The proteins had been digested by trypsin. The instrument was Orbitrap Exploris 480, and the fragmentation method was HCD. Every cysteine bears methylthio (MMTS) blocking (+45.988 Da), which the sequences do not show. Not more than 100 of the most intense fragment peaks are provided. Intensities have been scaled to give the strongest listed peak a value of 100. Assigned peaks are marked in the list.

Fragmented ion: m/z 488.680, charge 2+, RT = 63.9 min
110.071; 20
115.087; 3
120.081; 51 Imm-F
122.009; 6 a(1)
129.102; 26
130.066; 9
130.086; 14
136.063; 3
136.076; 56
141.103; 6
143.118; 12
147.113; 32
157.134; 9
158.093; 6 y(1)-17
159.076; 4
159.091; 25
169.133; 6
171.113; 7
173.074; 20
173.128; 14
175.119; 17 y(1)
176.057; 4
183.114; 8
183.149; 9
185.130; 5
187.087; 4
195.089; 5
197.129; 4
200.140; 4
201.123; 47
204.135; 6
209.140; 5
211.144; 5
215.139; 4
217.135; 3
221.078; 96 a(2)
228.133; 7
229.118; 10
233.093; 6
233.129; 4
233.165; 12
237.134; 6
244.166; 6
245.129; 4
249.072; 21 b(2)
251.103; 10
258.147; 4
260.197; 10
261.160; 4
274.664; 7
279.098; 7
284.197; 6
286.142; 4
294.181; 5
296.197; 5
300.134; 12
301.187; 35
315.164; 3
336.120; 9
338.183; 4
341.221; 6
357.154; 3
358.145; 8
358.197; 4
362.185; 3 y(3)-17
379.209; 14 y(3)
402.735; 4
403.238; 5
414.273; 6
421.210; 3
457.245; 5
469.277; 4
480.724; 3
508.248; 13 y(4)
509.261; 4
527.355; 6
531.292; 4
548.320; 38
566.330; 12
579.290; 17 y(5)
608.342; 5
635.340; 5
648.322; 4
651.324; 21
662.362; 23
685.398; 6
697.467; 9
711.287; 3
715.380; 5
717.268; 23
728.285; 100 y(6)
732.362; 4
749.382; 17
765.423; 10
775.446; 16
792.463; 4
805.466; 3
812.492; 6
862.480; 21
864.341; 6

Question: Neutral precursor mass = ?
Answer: The value is 975.345 Da, the product of (m/z − 1.00728) and 2.

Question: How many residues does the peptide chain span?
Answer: The peptide has 8 residues.

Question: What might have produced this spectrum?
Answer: CVCAEGFR
Estimated probability: 98%
Probably co-isolated: YDGIILPGK [z=2] - y(1) 147.11, y(2) 204.14, b(2) 279.10, y(3) 301.19, b(3) 336.12, y(4) 414.27, y(5) 527.36, y(8) 812.49